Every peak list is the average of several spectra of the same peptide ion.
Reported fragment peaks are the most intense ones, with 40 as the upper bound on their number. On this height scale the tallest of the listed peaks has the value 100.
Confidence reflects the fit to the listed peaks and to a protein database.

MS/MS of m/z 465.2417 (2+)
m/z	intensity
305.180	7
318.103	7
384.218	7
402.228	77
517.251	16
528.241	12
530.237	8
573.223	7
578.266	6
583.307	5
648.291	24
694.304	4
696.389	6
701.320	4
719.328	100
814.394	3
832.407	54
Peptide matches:
1. PLAMDPSAK	very strong
Formula: C40H68N10O13S; Residues the ladder does not order: S7-K9
Marked peaks: y3+ (305.180), int AMD (318.103), y4-H2O+ (384.218), y4+ (402.228), y5+ (517.251), b5+ (528.241), y6+ (648.291), b7-H2O+ (694.304), y7-H2O+ (701.320), y7+ (719.328), y8-H2O+ (814.394), y8+ (832.407)

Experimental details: Taxon: Zea mays. Fragmented by CID.